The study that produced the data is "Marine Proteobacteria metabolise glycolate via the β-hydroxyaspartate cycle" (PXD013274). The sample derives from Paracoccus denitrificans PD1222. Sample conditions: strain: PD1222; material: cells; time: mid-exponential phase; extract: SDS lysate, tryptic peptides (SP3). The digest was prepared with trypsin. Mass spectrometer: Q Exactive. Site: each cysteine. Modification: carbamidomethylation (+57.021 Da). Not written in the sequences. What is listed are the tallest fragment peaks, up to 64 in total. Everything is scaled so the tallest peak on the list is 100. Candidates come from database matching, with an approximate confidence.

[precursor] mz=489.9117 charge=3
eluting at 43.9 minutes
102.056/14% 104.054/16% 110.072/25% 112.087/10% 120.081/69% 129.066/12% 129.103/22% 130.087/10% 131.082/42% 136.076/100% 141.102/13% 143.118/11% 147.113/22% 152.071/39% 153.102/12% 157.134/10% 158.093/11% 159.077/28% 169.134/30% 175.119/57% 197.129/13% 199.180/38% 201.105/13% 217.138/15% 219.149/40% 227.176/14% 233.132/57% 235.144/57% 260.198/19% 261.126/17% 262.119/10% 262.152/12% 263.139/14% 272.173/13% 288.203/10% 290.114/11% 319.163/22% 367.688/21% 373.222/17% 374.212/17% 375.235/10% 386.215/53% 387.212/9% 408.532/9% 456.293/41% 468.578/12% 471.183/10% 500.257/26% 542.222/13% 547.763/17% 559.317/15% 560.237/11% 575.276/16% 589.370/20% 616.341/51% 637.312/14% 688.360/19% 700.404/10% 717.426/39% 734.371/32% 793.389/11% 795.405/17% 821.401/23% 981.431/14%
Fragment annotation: 175.119 (y1+ +R); 386.215 (y4+ +PGG); 500.257 (y5+ +N); 637.312 (y6+ +H); 319.163 (y6++); 367.688 (y7++ +P); 821.401 (y8+ +S); 981.431 (y9+ +C); 547.763 (y10++ +L); 261.126 (b2+ +M[+15.9949]L); 374.212 (b3+ +I); 158.093 (y1-NH3+); 197.129 (b2-CH4SO+); 233.132 (a2+); 468.578 (precursor-CH4SO+++); 104.054 (imm M); 110.072 (imm H); 112.087 (imm R-NH3)
Putative peptide: M[+15.9949]LILCSPHNPGGR
Estimated confidence: almost certain
Formula: C61H102N20O18S2; Theoretical neutral mass: 1466.7122 Da; Precursor mass error: +0.7 ppm; Cleavages seen: 9 of 12; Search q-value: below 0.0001; From protein: cysteine-S-conjugate beta-lyase (Pden_0648, A1AZR6); Organism: Paracoccus denitrificans; Observed mass: 1466.713 Da; Order taken from the database: M1-L2, P10-G12